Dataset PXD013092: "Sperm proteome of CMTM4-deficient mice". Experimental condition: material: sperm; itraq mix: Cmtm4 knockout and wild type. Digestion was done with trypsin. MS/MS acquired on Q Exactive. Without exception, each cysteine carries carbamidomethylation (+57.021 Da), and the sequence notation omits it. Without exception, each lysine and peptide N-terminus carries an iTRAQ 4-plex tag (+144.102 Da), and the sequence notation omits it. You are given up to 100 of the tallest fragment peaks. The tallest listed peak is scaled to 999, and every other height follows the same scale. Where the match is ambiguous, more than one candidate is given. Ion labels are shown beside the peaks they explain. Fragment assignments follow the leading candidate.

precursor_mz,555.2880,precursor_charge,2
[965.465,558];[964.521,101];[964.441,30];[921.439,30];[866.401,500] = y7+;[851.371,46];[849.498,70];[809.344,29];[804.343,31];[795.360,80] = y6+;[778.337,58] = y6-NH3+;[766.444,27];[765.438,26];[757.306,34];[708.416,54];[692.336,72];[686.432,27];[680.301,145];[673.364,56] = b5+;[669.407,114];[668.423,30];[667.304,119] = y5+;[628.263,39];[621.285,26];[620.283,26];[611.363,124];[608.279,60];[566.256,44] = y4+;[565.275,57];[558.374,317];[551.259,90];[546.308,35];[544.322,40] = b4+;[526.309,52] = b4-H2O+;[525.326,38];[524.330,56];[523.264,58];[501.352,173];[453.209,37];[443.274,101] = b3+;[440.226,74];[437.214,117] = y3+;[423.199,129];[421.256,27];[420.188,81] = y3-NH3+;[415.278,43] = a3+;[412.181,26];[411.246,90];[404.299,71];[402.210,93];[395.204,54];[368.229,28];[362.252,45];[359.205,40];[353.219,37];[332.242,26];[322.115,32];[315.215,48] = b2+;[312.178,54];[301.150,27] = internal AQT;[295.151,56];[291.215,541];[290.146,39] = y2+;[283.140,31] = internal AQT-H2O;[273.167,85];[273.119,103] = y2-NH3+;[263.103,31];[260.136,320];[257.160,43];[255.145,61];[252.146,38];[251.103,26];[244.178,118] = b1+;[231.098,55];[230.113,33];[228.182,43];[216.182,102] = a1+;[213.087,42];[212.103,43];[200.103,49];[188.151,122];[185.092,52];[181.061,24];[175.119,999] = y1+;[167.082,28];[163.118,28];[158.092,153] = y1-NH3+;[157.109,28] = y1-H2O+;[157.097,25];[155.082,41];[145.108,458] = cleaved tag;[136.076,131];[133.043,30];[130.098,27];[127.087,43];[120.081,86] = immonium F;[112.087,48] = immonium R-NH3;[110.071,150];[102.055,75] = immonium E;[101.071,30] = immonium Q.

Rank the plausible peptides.
VAQTEFDR
Certainty: confident, 99%

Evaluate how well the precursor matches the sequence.
-1.8 ppm, based on a calculated m/z of 555.2890.

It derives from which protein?
Endophilin-B2 (Sh3glb2, Q8R3V5), residues 223 to 230.